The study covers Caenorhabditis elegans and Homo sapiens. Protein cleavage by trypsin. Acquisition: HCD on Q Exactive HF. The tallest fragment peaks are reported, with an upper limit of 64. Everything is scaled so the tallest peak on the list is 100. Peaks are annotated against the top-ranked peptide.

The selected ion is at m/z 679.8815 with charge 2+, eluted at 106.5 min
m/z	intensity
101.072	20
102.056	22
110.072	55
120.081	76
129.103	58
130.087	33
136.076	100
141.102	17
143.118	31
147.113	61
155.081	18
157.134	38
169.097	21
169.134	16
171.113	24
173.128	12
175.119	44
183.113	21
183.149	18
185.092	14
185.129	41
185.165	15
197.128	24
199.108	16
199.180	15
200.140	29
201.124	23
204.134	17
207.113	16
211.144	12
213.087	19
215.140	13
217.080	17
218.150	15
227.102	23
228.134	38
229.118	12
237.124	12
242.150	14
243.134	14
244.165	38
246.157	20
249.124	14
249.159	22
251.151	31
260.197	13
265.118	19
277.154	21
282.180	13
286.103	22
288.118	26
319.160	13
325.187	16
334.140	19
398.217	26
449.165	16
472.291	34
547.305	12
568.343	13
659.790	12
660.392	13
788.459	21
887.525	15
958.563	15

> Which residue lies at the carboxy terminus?
The residue is lysine (K).

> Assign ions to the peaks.
147.113 [y1], 218.150 [y2], 547.305 [y5], 660.392 [y6], 788.459 [y7], 887.525 [y8], 958.563 [y9], 185.129 [b2], 129.103 [y1-H2O], 130.087 [y1-NH3], 200.140 [y2-H2O], 201.124 [y2-NH3], 157.134 [a2], 101.072 [Q immonium]

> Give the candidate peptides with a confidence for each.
{"LATDAVQLDLTAK": "99%"}

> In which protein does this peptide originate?
RNA polymerase II-associated protein 1 N-terminal domain-containing protein (CELE_F56B3.4, H2L086, Caenorhabditis elegans), residues 275 to 287.

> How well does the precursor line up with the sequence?
The mass error is +2.3 ppm, as the calculated m/z is 679.8799.